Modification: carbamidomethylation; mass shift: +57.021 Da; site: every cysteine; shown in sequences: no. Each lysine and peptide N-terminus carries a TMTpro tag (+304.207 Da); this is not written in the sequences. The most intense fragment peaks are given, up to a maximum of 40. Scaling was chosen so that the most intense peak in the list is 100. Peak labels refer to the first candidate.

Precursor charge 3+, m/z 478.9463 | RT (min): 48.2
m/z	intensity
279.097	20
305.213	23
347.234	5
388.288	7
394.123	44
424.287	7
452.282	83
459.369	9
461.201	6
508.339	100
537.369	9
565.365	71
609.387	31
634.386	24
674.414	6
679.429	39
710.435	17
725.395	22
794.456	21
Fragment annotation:
305.21 whole tag
424.29 a1
452.28 b1
508.34 y2
537.37 a2
565.37 b2
609.39 y3
710.44 y4
725.40 b3
Candidate: FICTTGK
Estimated confidence: near certain
PTMs: only the fixed ones | Intensity explained: 67% | Backbone bonds with an ion: 5 of 6 | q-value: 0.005 | Protein match: Green fluorescent protein (GFP, P42212) | Position in protein: 46-52 | Order taken from the database: G6-K7

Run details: The analysed material came from Homo sapiens. The study asks how cancer-associated fibroblasts make EML4-ALK-driven non-small cell lung cancer cells resistant to ALK kinase inhibitors. Cell-type-specific labelling with amino acid precursors (CTAP) was combined with TMTpro 16-plex expression proteomics to compare cancer cells in monoculture and in coculture with fibroblasts, treated with vehicle (DMSO) or an ALK inhibitor, with 4 replicates each. All runs here are high-pH fractions of one multiplexed pool. Experimental condition: run type: fraction series; extract: whole proteome (no phospho-enrichment); tmt channels: vehicle (DMSO) or ALK inhibitor (AL1), monoculture or coculture with fibroblasts, 4 replicates each; fraction: 01. Digestion of the proteins employed trypsin. Instrument used: Q Exactive.